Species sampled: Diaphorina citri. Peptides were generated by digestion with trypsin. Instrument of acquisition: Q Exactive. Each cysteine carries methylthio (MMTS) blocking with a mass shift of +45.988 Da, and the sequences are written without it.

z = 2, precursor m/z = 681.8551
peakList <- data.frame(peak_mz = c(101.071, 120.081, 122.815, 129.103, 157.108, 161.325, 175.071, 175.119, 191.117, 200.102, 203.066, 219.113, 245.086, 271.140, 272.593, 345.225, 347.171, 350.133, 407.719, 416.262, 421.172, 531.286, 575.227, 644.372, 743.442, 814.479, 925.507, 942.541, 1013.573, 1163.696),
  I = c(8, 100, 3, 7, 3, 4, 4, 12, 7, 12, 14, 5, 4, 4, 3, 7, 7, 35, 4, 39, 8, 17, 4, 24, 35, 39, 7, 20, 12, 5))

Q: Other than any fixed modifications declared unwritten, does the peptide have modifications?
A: Negative.

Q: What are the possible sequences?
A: SDFAQAVLDAGIR
Match probability: 0.99

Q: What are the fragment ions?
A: imm F at 120.08, y8 at 814.48, y4 at 416.26, y7 at 743.44, b3 at 350.13, y6 at 644.37, y9 at 942.54, y5 at 531.29, b2 at 203.07, y10 at 1013.57, int. AQ at 200.10, y1 at 175.12, b4 at 421.17, imm Q at 101.07, int. FA-CO at 191.12, int. FAQ at 347.17, y9-NH3 at 925.51, y3 at 345.23, int. FA at 219.11, int. AQA at 271.14, a2 at 175.07, y1-H2O at 157.11

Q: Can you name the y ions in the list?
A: y1, y3, y4, y5, y6, y7, y8, y9 and y10.

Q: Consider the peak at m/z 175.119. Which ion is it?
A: You are looking at y1 at m/z 175.119, which corresponds to the last residue (R), charge 1+.

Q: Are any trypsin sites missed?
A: Zero.

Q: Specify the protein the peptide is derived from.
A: Pyruvate carboxylase, mitochondrial isoform X1 (LOC103506729, A0A3Q0IMQ9), residues 125 to 137.